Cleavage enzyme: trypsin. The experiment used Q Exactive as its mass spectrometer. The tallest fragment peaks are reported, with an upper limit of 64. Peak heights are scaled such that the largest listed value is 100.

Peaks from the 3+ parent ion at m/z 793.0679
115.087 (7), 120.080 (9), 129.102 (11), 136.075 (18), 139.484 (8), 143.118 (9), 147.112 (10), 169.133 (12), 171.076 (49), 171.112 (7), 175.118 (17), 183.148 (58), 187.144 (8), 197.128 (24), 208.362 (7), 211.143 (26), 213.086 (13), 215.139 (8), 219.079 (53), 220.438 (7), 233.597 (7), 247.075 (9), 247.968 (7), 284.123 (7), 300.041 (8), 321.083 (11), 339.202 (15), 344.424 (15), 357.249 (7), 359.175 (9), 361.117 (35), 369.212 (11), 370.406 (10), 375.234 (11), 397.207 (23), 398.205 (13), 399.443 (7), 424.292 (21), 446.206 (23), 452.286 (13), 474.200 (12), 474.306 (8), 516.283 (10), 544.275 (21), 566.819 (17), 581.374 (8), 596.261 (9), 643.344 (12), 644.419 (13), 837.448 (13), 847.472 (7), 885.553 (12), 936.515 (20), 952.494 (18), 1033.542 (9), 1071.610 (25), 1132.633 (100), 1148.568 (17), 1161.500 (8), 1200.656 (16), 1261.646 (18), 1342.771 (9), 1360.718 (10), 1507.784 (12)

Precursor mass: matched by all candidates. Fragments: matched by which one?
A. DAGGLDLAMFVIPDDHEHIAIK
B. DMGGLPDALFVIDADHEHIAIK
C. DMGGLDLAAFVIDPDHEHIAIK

The answer is B. Compare the matched b and y ions: 3 for A, 12 for B and 7 for C.

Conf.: very strong, 99%
Fragment matches: [(147.112, "y1"), (581.374, "y5"), (847.472, "y7"), (1033.542, "y9"), (1148.568, "y10"), (1261.646, "y11"), (1360.718, "y12"), (1507.784, "y13"), (952.494, "y17^2"), (247.075, "b2"), (361.117, "b4"), (474.200, "b5"), (129.102, "y1-H2O"), (837.448, "y15-H2O^2"), (219.079, "a2"), (446.206, "a5"), (284.123, "PDA internal"), (359.175, "MGGL internal"), (397.207, "LPDA internal"), (544.275, "PDALF internal"), (643.344, "PDALFV internal"), (120.080, "immonium F")]